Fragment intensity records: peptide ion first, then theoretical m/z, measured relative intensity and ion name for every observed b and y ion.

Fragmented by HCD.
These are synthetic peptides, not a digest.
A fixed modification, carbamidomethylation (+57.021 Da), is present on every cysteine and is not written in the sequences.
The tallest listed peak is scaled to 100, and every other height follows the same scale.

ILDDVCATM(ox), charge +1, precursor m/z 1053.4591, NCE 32
  166.053:32.0 = y1+
  227.175:32.0 = b2+
  267.101:100.0 = y2+
  338.138:17.0 = y3+
  342.202:20.0 = b3+
  457.229:67.0 = b4+
  498.169:43.0 = y4+
  556.298:21.0 = b5+
  716.328:5.0 = b6+
  787.365:3.0 = b7+
  888.413:2.0 = b8+

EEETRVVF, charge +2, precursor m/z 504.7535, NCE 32
  166.086:100.0 = y1+
  259.092:11.2 = b2+
  265.155:13.3 = y2+
  323.146:1.0 = b5++
  372.680:2.0 = b6++
  520.324:16.3 = y4+
  621.372:46.9 = y5+
  645.284:13.3 = b5+
  744.352:23.5 = b6+
  750.414:83.7 = y6+
  843.421:18.4 = b7+
  879.457:11.2 = y7+

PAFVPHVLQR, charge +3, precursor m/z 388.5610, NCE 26
  169.097:11.0 = b2+
  175.119:6.0 = y1+
  303.178:5.0 = y2+
  316.166:5.0 = b3+
  325.176:19.0 = b6++
  326.698:19.0 = y5++
  374.711:3.0 = b7++
  375.224:100.0 = y6++
  415.234:10.0 = b4+
  416.262:31.0 = y3+
  424.759:8.0 = y7++
  498.293:7.0 = y8++
  512.287:13.0 = b5+
  515.330:42.0 = y4+
  533.811:13.0 = y9++
  649.346:3.0 = b6+
  652.389:12.0 = y5+
  749.442:57.0 = y6+
  848.510:3.0 = y7+

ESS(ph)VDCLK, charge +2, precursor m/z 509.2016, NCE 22
  147.113:20.0 = y1+
  217.082:5.0 = b2+
  260.197:9.0 = y2+
  401.164:2.0 = y6++
  420.228:18.0 = y3+
  444.680:4.0 = y7++
  535.254:100.0 = y4+
  634.323:11.0 = y5+
  801.321:12.0 = y6+
  888.353:2.0 = y7+